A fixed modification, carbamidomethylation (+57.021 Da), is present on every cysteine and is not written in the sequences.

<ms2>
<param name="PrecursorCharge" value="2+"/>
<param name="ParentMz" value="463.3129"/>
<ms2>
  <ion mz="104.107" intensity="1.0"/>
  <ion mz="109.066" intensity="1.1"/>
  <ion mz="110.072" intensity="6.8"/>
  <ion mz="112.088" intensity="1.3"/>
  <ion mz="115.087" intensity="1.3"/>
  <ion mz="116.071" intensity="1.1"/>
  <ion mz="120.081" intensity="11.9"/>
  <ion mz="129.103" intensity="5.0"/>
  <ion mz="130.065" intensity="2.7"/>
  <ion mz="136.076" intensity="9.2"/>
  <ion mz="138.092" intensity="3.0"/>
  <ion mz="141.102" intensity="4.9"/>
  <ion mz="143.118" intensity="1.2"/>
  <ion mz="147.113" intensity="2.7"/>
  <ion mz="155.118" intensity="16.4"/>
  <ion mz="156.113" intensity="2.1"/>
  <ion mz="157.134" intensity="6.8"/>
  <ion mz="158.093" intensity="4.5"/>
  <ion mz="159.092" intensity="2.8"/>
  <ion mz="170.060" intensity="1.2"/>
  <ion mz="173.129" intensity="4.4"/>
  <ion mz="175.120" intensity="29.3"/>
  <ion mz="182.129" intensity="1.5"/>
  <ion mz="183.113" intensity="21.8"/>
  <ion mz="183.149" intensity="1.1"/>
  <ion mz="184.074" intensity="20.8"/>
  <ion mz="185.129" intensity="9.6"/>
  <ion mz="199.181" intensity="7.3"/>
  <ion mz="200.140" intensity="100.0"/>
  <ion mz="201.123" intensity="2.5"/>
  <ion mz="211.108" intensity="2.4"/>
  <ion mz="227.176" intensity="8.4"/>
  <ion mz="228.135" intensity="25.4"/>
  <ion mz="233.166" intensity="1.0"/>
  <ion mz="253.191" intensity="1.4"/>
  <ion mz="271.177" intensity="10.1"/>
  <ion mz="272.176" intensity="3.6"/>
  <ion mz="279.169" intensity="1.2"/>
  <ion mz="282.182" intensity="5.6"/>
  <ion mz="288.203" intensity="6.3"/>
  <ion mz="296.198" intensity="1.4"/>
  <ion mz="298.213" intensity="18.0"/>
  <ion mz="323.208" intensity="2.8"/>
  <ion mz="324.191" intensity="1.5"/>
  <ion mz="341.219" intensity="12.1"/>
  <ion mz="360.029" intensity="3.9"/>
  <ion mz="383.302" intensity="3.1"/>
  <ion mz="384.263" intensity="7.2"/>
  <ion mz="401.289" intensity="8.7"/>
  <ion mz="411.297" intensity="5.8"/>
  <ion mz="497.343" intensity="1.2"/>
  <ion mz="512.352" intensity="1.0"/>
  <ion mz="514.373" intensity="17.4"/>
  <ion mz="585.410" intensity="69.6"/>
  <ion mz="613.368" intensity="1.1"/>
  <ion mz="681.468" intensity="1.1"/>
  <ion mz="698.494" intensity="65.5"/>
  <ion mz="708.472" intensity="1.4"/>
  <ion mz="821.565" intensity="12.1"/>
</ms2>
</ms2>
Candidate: NLIALLLR (confidence 99%)
Mods: none
Calculated mass: 924.6120 Da
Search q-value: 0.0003
Source protein: Actin-6 (arp2, Q1K5W6)
Protein's organism: Neurospora crassa
Assigned peaks:
| m/z | ion |
|---|---|
| 112.088 | immonium R-17 |
| 157.134 | internal IA-28 |
| 158.093 | y1-17 |
| 175.120 | y1 |
| 185.129 | internal IA |
| 199.181 | internal LI-28 |
| 200.140 | a2 |
| 211.108 | b2-17 |
| 227.176 | internal LI |
| 228.135 | b2 |
| 271.177 | y2-17 |
| 288.203 | y2 |
| 298.213 | internal LIA |
| 323.208 | b3-18 |
| 324.191 | b3-17 |
| 341.219 | b3 |
| 384.263 | y3-17 |
| 401.289 | y3 |
| 411.297 | internal LIAL |
| 497.343 | y4-17 |
| 514.373 | y4 |
| 585.410 | y5 |
| 681.468 | y6-17 |
| 698.494 | y6 |

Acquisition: The material is from Neurospora crassa. Sample details: strain: FGSC 2489; genotype: wild type; medium: Vogel's salts, pre-grown on 2% sucrose; treatment: cellobiose; dose: 0.5%; time: 2 minute. Digestion: trypsin. Acquisition instrument: Q Exactive.